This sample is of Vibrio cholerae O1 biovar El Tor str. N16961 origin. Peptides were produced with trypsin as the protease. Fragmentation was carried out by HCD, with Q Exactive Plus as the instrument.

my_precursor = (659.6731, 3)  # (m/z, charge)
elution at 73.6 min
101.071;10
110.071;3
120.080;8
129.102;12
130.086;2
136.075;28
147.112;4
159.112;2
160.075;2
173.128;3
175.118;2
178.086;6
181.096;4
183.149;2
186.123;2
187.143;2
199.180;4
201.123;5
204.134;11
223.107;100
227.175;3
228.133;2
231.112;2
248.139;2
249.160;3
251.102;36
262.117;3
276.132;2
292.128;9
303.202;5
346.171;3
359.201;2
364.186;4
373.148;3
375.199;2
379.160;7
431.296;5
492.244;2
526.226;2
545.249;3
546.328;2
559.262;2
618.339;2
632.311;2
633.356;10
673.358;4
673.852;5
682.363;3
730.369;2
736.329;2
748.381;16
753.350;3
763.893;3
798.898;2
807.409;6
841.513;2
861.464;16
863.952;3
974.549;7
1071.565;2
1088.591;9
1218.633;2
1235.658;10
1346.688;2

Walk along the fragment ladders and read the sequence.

At charge 3+, a precursor m/z of 659.6731 gives a neutral mass of 1975.997 Da.

Reading from the C-terminal end, the y series starts at water plus a proton (19.018):
y1 147.112: +128.094 = K
y2 204.134: +57.022 = G
y3 303.202: +99.068 = V
y4 431.296: +128.094 = K
y5 546.328: +115.032 = D
y6 633.356: +87.028 = S
y7 748.381: +115.025 = D
y8 861.464: +113.083 = L/I
y9 974.549: +113.085 = L/I
y10 1088.591: +114.042 = N
y11 1235.658: +147.067 = F
From the end of the y ladder to the whole peptide (MH+): 741.35 = residues not identified by this step

b ladder as read from the N-terminus, with a proton (1.007) as the base:
b2 251.102: +250.095 = possibly C + F, or S + Y
b3 364.186: +113.084 = L/I

Joining the ladders at b 364.186 and y 1235.658: 378.17 = residues not identified by this step

Result: [250.095]L[378.17]FNLLDSDKVGK, incomplete where a mass is shown. Any L could be I.

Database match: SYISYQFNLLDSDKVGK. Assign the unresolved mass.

SY weighs 250.095, for the gap of 250.095.
SYQ weighs 378.154, for the gap of 378.17.
Whole peptide: calculated 1975.989 Da, measured 1975.997.

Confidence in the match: 99%
What each peak is:
101.071	imm Q
120.080	imm F
129.102	y1-H2O
130.086	y1-NH3
136.075	imm Y
147.112	y1
173.128	int IS-CO
186.123	y2-H2O
199.180	int LL-CO
201.123	int IS
204.134	y2
223.107	a2
227.175	int LL
228.133	int NL
248.139	int QF-CO
251.102	b2
262.117	int FN
276.132	int QF
292.128	int YQ
303.202	y3
346.171	b3-H2O
364.186	b3
375.199	int FNL
379.160	int SYQ
431.296	y4
492.244	int ISYQ
526.226	int SYQF
546.328	y5
618.339	y11^2
633.356	y6
673.358	y12-H2O^2
673.852	y12-NH3^2
682.363	y12^2
730.369	y7-H2O
748.381	y7
763.893	y13^2
798.898	y14-NH3^2
807.409	y14^2
861.464	y8
863.952	y15^2
974.549	y9
1071.565	y10-NH3
1088.591	y10
1218.633	y11-NH3
1235.658	y11
1346.688	y12-NH3